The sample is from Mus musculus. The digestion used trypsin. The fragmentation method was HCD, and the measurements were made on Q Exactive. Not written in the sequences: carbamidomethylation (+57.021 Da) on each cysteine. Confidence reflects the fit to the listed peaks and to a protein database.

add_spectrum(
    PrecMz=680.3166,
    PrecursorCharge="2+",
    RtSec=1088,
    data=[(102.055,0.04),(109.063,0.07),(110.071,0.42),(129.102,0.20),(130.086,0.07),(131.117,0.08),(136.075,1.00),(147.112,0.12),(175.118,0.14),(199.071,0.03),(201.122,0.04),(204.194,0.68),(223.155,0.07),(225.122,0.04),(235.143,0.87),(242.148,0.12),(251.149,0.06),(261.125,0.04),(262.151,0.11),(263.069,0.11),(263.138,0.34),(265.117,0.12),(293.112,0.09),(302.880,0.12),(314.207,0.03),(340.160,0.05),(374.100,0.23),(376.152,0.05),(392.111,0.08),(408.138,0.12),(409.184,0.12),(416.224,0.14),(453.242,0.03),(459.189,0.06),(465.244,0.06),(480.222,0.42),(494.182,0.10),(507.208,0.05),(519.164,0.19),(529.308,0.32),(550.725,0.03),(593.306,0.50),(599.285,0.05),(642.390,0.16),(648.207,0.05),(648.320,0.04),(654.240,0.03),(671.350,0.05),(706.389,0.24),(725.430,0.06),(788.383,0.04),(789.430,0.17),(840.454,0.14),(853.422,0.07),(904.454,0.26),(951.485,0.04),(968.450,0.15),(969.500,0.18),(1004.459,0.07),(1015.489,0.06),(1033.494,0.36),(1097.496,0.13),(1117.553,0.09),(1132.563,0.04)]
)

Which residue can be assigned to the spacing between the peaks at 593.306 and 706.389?
Delta = 113.083; match: leucine or isoleucine (L/I) (residue mass 113.084).

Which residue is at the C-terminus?
That is arginine (R).

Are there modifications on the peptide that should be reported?
Yes. Modification(s): oxidation on M5 and oxidation on M9.

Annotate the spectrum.
y1 at 175.12, y2 at 262.15, y3 at 409.18, y4 at 480.22, y5 at 593.31, y6 at 706.39, y7 at 853.42, y8 at 968.45, y9 at 1097.50, b2 at 263.14, b4 at 507.21, b5 at 654.24, y4-CH4SO at 416.22, y5-CH4SO at 529.31, y6-CH4SO at 642.39, y7-CH4SO at 789.43, y8-CH4SO at 904.45, y9-CH4SO at 1033.49, a2 at 235.14, parent-CH4SO 2+ at 648.32, internal-M[Oxidation]I at 261.13, internal-DM[Oxidation] at 263.07, internal-YE-CO at 265.12, internal-YE at 293.11, internal-EDM[Oxidation]-H2O at 374.10, internal-DM[Oxidation]I at 376.15, internal-EDM[Oxidation] at 392.11, internal-YED at 408.14, Imm-E at 102.06, Imm-Y at 136.08

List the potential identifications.
1. VYEDM[Oxidation]ILAM[Oxidation]SR (prob. 0.99)

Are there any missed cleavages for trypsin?
No, none.

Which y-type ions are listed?
y1, y2, y3, y4, y5, y6, y7, y8 and y9.